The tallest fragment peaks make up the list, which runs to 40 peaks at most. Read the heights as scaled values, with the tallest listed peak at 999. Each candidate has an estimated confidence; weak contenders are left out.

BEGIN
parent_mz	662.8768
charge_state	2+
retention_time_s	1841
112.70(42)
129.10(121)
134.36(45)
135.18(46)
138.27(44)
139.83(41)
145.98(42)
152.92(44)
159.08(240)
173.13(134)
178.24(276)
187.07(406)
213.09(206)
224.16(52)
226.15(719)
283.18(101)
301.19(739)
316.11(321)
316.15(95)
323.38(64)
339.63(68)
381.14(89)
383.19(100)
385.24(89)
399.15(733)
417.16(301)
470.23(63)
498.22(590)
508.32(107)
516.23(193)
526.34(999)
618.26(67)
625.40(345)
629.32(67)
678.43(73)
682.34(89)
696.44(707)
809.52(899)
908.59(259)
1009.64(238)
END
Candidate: DAETVIAVPKPGK, probability 0.99
Modifications: none
Mass error: -0.6 ppm
Bonds covered: 8 of 12
Precursor neutral mass: 1323.739 Da
Fragment matches:
y5 526.34
y8 809.52
y3 301.19
b4-H2O 399.15
internal PK 226.15
y7 696.44
b5-H2O 498.22
b2 187.07
y6 625.40
b3 316.11
b4 417.16
y9 908.59
a2 159.08
y10 1009.64
b5 516.23
y1-H2O 129.10
y3-H2O 283.18
internal TVIA 385.24
b7-H2O 682.34
b6 629.32

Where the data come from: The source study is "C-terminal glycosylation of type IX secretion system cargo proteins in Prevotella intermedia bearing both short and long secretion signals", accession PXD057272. Biological source: Prevotella intermedia ATCC 25611 = DSM 20706. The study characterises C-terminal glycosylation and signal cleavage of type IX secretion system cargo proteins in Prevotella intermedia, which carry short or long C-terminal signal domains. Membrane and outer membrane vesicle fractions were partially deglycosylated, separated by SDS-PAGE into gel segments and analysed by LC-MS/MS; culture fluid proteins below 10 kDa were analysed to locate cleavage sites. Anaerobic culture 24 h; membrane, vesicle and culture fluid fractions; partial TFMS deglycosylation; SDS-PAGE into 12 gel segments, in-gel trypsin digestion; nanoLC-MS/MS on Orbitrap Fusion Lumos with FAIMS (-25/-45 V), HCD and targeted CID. The peptides result from digestion with trypsin. What were the spectra measured on? Orbitrap Fusion Lumos.